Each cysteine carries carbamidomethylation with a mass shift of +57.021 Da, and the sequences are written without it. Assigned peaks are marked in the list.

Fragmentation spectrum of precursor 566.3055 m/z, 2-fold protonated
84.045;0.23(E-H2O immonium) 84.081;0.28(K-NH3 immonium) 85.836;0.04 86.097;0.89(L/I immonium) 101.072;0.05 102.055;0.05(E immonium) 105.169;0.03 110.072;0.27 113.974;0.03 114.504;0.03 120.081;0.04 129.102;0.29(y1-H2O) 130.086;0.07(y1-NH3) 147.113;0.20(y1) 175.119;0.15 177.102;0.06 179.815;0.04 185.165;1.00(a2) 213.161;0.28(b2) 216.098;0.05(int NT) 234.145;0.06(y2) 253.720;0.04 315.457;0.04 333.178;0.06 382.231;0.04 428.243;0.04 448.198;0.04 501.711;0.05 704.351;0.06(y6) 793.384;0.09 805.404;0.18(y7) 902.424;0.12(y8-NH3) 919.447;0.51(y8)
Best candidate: LVNTNENLSK
Reliability: 99%
PTMs: none
Chemical formula: C47H82N14O18
Mass error: +2.9 ppm
Matched intensity: 79%
From protein: Vesicle transport through interaction with t-SNAREs homolog 1B (Vti1b, O88384)
Taxon: Mus musculus
Neutral mass: 1130.596 Da
Stretches of unproven order: L1-V2, N5-L8

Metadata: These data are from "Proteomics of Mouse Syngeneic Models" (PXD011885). Source organism: Mus musculus. Ten commonly used mouse syngeneic tumor models were characterised by proteomics, alongside genomics and transcriptomics, to compare them with human tumors for immuno-oncology model selection. Cells grown in vitro and tumors grown in immunocompetent strain-matched mice were split into membrane-enriched and soluble fractions. These runs are membrane fractions, one per model. The sample: strain: 4T1; tumor type: breast cancer; extract: membrane-enriched fraction. Proteins were digested with trypsin. The mass spectrometer used was Q Exactive, with HCD as the fragmentation method.